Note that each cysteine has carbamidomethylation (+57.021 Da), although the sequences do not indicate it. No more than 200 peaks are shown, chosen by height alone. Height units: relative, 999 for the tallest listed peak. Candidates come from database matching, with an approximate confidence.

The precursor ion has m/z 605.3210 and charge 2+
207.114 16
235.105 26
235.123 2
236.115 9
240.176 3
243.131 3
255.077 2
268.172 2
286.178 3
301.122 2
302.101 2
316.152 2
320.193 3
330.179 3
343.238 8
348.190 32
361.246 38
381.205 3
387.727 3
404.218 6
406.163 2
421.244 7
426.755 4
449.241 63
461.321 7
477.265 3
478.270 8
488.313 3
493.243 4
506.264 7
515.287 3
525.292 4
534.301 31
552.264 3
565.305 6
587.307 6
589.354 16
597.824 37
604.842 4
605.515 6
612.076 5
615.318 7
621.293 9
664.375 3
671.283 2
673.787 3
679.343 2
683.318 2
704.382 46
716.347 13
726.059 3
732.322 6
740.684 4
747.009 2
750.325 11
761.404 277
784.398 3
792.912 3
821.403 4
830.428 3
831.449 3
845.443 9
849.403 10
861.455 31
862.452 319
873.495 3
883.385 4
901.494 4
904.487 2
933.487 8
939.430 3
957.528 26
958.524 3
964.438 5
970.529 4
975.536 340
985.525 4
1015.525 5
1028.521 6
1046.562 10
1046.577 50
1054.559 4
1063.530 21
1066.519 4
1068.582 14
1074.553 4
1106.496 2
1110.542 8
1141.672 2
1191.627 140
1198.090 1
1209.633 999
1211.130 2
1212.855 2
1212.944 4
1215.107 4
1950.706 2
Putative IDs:
- YALTGDEVK(hib)K 90%
Modified residues: hydroxyisobutyrylation on K9
Molecular formula: C54H88N12O19
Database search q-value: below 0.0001
Precursor neutral mass: 1208.627 Da
Assignments: 361.246 y2, 589.354 y4, 704.382 y5, 761.404 y6, 381.205 y6^2+, 862.452 y7, 975.536 y8, 1046.577 y9, 235.105 b2, 348.190 b3, 449.241 b4, 506.264 b5, 621.293 b6, 750.325 b7, 849.403 b8, 1063.530 b9, 957.528 y8-18, 515.287 y9-17^2+, 330.179 b3-18, 732.322 b7-18, 207.114 a2, 320.193 a3, 421.244 a4, 821.403 a8, 1209.633 p, 286.178 internal ALT, 302.101 internal GDE, 958.524 y8-18 iso1

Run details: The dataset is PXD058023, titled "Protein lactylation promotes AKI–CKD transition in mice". Species of origin: Mus musculus. Digestion was done with trypsin. The experiment used timsTOF Pro as its mass spectrometer. Charge deconvolution was applied to those fragments whose charge was readable.